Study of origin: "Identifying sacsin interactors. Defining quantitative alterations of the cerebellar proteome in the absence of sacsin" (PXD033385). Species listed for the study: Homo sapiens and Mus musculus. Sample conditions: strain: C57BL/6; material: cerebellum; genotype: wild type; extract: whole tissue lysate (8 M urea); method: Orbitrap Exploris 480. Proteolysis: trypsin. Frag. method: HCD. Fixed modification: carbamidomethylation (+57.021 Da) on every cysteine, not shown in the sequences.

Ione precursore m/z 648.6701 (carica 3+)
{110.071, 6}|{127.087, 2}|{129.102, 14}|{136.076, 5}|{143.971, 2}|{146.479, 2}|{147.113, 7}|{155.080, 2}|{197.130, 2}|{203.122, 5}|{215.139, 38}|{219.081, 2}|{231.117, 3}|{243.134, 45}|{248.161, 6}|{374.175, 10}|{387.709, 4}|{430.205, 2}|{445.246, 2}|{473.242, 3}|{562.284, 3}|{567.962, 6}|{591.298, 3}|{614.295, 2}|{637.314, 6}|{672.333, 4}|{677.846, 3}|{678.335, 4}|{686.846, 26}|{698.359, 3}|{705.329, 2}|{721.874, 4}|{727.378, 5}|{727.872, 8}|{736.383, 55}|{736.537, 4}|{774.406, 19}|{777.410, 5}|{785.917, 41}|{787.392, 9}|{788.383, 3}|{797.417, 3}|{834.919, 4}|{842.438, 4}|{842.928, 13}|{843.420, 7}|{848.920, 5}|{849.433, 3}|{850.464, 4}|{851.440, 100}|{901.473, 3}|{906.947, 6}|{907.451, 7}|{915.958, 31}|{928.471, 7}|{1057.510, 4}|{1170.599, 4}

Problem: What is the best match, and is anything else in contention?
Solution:
1. LEMVVVNGRGDGPRSETK: confident, 99%

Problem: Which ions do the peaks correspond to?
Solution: [(127.087, "internal-GP-CO"), (129.102, "y1-H2O"), (147.113, "y1"), (155.080, "internal-GP"), (203.122, "internal-MV-CO"), (215.139, "a2"), (231.117, "internal-MV"), (243.134, "b2"), (248.161, "y2"), (374.175, "b3"), (387.709, "y7++"), (445.246, "a4"), (473.242, "b4"), (567.962, "y16+++"), (637.314, "y12++"), (677.846, "y13-H2O++"), (678.335, "y13-NH3++"), (686.846, "y13++"), (727.378, "y14-H2O++"), (727.872, "y14-NH3++"), (736.383, "y14++"), (774.406, "y7"), (777.410, "y15-NH3++"), (785.917, "y15++"), (842.438, "b8"), (842.928, "y16-NH3++"), (848.920, "b16++"), (851.440, "y16++"), (906.947, "y17-H2O++"), (907.451, "y17-NH3++"), (915.958, "y17++"), (1170.599, "b11")]